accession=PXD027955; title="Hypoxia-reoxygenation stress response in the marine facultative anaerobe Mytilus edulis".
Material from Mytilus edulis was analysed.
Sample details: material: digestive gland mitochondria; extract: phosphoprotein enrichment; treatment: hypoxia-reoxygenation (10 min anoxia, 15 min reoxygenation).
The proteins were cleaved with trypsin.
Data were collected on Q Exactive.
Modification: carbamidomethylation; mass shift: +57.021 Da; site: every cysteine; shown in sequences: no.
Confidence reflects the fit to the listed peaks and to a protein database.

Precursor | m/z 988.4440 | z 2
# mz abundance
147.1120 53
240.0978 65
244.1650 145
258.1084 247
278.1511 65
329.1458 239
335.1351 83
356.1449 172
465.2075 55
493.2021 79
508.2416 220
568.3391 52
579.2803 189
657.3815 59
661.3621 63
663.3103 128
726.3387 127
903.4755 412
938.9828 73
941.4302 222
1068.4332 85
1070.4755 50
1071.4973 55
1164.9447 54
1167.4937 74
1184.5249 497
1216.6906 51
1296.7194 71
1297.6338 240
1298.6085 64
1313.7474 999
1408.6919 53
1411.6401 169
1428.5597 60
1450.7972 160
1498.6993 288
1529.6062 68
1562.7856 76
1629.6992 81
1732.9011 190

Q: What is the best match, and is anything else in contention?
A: SSTAMSNINESQFATEMK (99%)

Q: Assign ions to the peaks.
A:
| m/z | ion |
|---|---|
| 1184.5249 | y10 |
| 1498.6993 | y13 |
| 258.1084 | b3-18 |
| 1297.6338 | y11 |
| 329.1458 | b4-18 |
| 941.4302 | y8 |
| 508.2416 | y4 |
| 579.2803 | y5 |
| 1411.6401 | y12 |
| 726.3387 | y6 |
| 1629.6992 | y14 |
| 1167.4937 | y10-17 |
| 278.1511 | y2 |
| 147.1120 | y1 |
| 1070.4755 | y9 |

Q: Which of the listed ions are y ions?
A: y1, y2, y4, y5, y6, y8, y9, y10, y11, y12, y13 and y14.

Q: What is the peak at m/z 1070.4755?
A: The peak at m/z 1070.4755 is assigned to y9, which represents the last 9 residues (ESQFATEMK), charge 1+.

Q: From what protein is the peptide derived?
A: Peroxisomal membrane protein PEX14 (MEDL_43298, A0A8S3TNN7), residues 200 to 217.